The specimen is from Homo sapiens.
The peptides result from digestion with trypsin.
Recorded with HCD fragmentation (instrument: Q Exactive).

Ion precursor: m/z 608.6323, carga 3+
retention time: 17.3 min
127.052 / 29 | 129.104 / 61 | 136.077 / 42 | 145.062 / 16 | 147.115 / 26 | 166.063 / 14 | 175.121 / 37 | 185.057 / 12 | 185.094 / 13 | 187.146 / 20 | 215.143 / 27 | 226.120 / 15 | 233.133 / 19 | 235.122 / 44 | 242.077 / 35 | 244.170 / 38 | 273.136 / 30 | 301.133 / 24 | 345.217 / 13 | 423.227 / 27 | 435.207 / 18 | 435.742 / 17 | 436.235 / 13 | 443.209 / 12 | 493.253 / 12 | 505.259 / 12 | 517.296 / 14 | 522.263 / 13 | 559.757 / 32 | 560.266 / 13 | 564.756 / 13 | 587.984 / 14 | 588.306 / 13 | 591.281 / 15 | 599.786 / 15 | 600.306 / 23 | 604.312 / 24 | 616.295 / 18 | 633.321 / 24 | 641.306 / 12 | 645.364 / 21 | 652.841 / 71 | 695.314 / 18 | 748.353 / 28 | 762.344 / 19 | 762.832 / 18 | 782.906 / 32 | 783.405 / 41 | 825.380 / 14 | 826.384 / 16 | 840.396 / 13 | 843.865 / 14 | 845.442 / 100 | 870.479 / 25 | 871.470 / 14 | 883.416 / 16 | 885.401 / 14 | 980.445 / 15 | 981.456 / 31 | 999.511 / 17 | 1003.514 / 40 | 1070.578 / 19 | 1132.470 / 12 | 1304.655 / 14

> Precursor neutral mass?
The neutral mass is 1822.875 Da, from (m/z − 1.00728) × 3.

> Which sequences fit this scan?
GSDPYPHAEPQQATTPK
Confidence: 99%

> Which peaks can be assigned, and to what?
[(127.05, "b2-H2O+"), (129.10, "y1-H2O+"), (136.08, "Y immonium"), (145.06, "b2+"), (147.12, "y1+"), (242.08, "b3-H2O+"), (244.17, "y2+"), (345.22, "y3+"), (435.21, "int PHAE"), (435.74, "y8++"), (517.30, "y5+"), (604.31, "y11++"), (645.36, "y6+"), (652.84, "y12++"), (782.91, "y14++"), (783.41, "y14++ M+1"), (840.40, "y15++"), (870.48, "y8+"), (999.51, "y9+"), (1070.58, "y10+"), (1304.66, "y12+")]

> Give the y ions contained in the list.
y1, y2, y3, y5, y6, y8, y9, y10, y11, y12, y14 and y15.

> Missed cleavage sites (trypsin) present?
None were missed.